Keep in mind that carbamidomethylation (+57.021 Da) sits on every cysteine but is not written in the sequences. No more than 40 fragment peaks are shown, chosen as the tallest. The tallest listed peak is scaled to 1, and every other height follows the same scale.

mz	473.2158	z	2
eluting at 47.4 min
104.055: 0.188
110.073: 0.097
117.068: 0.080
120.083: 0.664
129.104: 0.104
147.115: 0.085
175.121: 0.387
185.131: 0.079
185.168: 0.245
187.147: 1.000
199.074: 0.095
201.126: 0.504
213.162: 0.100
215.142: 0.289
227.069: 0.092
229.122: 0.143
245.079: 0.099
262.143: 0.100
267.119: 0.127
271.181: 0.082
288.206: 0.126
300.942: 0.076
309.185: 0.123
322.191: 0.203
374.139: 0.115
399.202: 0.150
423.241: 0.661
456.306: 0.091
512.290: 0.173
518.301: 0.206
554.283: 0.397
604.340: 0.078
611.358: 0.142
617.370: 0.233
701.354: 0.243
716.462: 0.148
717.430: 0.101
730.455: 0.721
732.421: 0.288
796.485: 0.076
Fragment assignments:
- 175.121: y1 +R
- 322.191: y2 +F
- 423.241: y3 +T
- 554.283: y4 +M
- 701.354: y5 +F
- 245.079: b2 +ED
- 227.069: b2-H2O
- 374.139: b3-H2O
- 104.055: imm(M)
- 120.083: imm(F)
Possible peptides:
1) EDFMTFR (secure)
Mods: none | Chemical formula: C42H60N10O13S | Monoisotopic mass: 944.4062 Da | Precursor error: +11.5 ppm | Explained intensity: 34% | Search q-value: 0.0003 | Protein: Uncharacterized protein (RAK27_07450, A0AAW9JSA0) | Residues: 26-32 | Protein's organism: Carnobacterium maltaromaticum | Precursor neutral mass: 944.417 Da | Order not fixed by the main ion series: E1-D2

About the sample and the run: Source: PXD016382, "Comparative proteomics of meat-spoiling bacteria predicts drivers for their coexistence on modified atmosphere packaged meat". Conditions of this sample: material: bacterial cells; medium: meat simulation medium; time: exponential growth phase. Proteins were subjected to digestion with trypsin. Setup: Q Exactive HF-X, HCD.